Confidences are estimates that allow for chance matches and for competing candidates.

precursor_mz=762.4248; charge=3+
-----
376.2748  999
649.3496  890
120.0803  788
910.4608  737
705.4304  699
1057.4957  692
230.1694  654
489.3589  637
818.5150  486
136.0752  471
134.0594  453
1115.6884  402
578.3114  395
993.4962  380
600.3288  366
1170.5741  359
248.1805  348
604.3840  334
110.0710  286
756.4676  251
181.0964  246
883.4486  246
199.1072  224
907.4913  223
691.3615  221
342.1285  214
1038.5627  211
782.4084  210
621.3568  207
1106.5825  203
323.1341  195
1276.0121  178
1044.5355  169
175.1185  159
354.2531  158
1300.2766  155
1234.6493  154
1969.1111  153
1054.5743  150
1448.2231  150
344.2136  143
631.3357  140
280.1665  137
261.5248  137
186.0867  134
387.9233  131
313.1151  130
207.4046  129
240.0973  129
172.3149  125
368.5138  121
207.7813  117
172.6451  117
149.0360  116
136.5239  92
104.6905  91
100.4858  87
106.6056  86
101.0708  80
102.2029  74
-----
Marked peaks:
- y1 +K(tmt), 376.2748
- y2 +I, 489.3589
- y3 +D, 604.3840
- y4 +T, 705.4304
- y5 +I, 818.5150
- y8 +PTV, 1115.6884
- y14++, 907.4913
- b1 +(tmt)-N, 344.2136
- b4 +QAG, 600.3288
- b6 +YF, 910.4608
- b7 +M(ox), 1057.4957
- b8 +L, 1170.5741
- b7-CH4SO, 993.4962
- b8-CH4SO, 1106.5825
- int. PT-H2O, 181.0964
- int. PT, 199.1072
- Imm-Q, 101.0708
- Imm-F, 120.0803
- Imm-Y, 136.0752
- whole tag, 230.1694
Leading candidate: (tmt)-NQAGYFM(ox)LPTVITDIK(tmt)
Match confidence: confident, 99%
Elemental formula: C99[13C]8H171N21[15N]2O29S
Precursor error: -0.8 ppm
Matched intensity: 54%
Cleavages seen: 11 of 15
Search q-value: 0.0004
Order taken from the database: A3-G4, Y5-F6, P9-V11

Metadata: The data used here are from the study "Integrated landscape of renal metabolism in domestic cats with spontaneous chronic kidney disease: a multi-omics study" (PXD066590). The sample material stems from Felis catus. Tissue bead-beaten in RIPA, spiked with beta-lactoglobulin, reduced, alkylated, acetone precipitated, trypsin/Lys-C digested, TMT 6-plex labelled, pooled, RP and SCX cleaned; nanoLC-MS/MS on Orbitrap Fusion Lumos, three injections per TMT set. The proteins underwent trypsin digestion. MS/MS acquired on Orbitrap Fusion Lumos.